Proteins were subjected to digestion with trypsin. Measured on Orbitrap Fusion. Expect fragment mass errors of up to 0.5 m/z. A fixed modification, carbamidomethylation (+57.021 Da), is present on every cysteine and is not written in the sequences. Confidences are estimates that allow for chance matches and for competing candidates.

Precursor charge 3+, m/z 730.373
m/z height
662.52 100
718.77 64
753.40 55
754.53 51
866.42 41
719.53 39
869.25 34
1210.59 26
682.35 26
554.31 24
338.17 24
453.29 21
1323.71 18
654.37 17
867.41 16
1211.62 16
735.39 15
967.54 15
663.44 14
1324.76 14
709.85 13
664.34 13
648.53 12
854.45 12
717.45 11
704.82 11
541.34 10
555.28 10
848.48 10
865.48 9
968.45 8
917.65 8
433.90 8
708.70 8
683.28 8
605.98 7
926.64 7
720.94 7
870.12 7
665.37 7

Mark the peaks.
mz,ion
338.17,y2 +YR
453.29,y3 +D
554.31,y4 +T
682.35,y5 +Q
753.40,y6 +A
866.42,y7 +I
433.90,y7++
541.34,b5
654.37,b6 +I
854.45,b8 +AE
967.54,b9 +I
1210.59,b11 +DQ
605.98,b11++
1323.71,b12 +I
662.52,b12++
718.77,b13++ +I
869.25,b16++ +AQT
926.64,b17++ +D
735.39,y6-H2O
848.48,y7-H2O
709.85,b13-H2O++
917.65,b17-H2O++
555.28,y4 M+1
683.28,y5 M+1
867.41,y7 M+1
968.45,b9 M+1
1211.62,b11 M+1
1324.76,b12 M+1

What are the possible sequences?
#1 SPENIIAEIDQIIAQTDYR (99%)